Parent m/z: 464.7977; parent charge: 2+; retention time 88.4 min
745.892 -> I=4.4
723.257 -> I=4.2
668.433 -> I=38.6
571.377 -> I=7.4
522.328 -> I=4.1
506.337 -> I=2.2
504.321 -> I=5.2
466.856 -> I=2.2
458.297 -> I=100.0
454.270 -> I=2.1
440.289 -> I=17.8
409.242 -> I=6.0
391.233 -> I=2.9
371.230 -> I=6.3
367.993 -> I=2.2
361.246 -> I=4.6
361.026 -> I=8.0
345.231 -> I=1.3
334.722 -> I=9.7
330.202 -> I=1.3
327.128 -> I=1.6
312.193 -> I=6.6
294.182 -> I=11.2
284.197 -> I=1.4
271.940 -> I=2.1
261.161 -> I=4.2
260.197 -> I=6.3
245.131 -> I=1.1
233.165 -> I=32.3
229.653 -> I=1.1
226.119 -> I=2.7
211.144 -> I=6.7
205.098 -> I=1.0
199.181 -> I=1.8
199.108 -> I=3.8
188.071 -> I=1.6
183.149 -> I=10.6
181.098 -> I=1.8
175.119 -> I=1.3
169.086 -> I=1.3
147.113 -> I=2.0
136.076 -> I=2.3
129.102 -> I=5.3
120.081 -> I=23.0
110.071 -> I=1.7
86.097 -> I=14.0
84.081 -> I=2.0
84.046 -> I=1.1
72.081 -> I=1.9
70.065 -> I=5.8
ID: FLPLPTIK (near certain)
PTMs: none | Precursor mass error: +1.6 ppm | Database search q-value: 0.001 | Protein match: Basement membrane-specific heparan sulfate proteoglycan core protein (Hspg2, Q05793) | Order not shown by the fragments: F1-L2
Matched peaks:
745.892 -> I=4.4 none
723.257 -> I=4.2 none
668.433 -> I=38.6 y6
571.377 -> I=7.4 y5
522.328 -> I=4.1 PLPTI internal
506.337 -> I=2.2 none
504.321 -> I=5.2 none
466.856 -> I=2.2 none
458.297 -> I=100.0 y4
454.270 -> I=2.1 none
440.289 -> I=17.8 y4-18
409.242 -> I=6.0 PLPT internal
391.233 -> I=2.9 none
371.230 -> I=6.3 none
367.993 -> I=2.2 none
361.246 -> I=4.6 y3
361.026 -> I=8.0 none
345.231 -> I=1.3 none
334.722 -> I=9.7 y6^2
330.202 -> I=1.3 none
327.128 -> I=1.6 none
312.193 -> I=6.6 LPT internal
294.182 -> I=11.2 LPT-18 internal
284.197 -> I=1.4 none
271.940 -> I=2.1 none
261.161 -> I=4.2 b2
260.197 -> I=6.3 y2
245.131 -> I=1.1 none
233.165 -> I=32.3 a2
229.653 -> I=1.1 y4^2
226.119 -> I=2.7 none
211.144 -> I=6.7 LP internal
205.098 -> I=1.0 none
199.181 -> I=1.8 none
199.108 -> I=3.8 PT internal
188.071 -> I=1.6 none
183.149 -> I=10.6 LP-28 internal
181.098 -> I=1.8 PT-18 internal
175.119 -> I=1.3 none
169.086 -> I=1.3 none
147.113 -> I=2.0 y1
136.076 -> I=2.3 none
129.102 -> I=5.3 y1-18
120.081 -> I=23.0 imm. F
110.071 -> I=1.7 none
86.097 -> I=14.0 imm. L/I
84.081 -> I=2.0 imm. K-17
84.046 -> I=1.1 none
72.081 -> I=1.9 none
70.065 -> I=5.8 imm. P

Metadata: The sample was prepared from Mus musculus. Proteins were proteolysed with trypsin. Acquired on Q Exactive.